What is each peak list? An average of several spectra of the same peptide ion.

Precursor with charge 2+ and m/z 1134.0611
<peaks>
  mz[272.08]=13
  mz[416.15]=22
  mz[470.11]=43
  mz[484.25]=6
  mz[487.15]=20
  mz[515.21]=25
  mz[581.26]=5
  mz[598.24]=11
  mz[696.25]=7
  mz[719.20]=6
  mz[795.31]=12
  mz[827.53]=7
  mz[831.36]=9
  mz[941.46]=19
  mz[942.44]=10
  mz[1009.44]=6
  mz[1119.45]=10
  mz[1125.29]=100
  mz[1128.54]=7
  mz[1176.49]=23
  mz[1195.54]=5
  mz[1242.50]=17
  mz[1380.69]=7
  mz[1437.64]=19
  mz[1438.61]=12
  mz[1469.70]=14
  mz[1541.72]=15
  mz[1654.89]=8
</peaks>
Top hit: QDDGVVIANIDADKHTDLAEK
Assignment confidence: 0.90
PTMs: none | Elemental formula: C95H155N27O37 | Explained intensity: 61%
Peak labels: 1125.29 is precursor-H2O++, 515.21 is b5+, 416.15 is b4+, 487.15 is a5+, 1437.64 is b14-NH3+, 941.46 is y8+, 1242.50 is y11+, 1469.70 is y13+, 795.31 is y7-H2O+, 1438.61 is b14-NH3+ 13C, 942.44 is y8+ 13C, 827.53 is y15++

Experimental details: In terms of species, the sample is from Zea mays. Fragmentation was carried out by HCD. Fragments were measured at unit resolution, so match them within 0.5 m/z.